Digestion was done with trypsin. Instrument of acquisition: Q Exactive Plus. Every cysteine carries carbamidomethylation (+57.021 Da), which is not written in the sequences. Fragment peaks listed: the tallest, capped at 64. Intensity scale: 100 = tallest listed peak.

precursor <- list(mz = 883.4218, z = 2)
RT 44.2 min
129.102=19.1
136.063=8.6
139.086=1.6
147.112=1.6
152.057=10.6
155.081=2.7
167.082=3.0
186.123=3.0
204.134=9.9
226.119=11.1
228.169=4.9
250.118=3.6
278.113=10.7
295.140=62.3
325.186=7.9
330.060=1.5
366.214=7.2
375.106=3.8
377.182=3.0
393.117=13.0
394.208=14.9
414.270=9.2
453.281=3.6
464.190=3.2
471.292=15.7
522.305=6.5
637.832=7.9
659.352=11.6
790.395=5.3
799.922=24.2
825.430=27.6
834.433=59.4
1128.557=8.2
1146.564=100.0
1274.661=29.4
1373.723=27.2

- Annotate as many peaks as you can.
  y(1) +K 147.112; y(2) +G 204.134; y(4) +PL 414.270; y(5) +G 471.292; y(7) +GM 659.352; y(8) +M 790.395; y(12) 1146.564; y(13) +K 1274.661; y(13)²⁺ 637.832; y(14) +V 1373.723; y(16)²⁺ +PQ 799.922; b(3) +S(ph)PQ 393.117; y(1)-H2O 129.102; y(2)-H2O 186.123; y(12)-H2O 1128.557; b(2)-H3PO4 167.082; b(3)-H3PO4 295.140; b(3)-H2O 375.106; b(4)-H3PO4 394.208; b(5)-H3PO4 522.305; precursor-H3PO4²⁺ 834.433; int. GP 155.081; int. PQ 226.119; int. VK 228.169; int. PQV 325.186; int. PQVK 453.281

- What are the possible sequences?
  S(ph)PQVKPASTMGMGPLGK (99%)

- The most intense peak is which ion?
  It is y(12) at m/z 1146.564: the last 12 residues (PASTMGMGPLGK), charge 1+.

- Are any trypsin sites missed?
  Missed cleavages: none.

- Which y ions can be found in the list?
  y1, y2, y4, y5, y7, y8, y12, y13, y14 and y16.

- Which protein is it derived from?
  Treacle protein (TCOF1, Q13428), residues 503 to 519.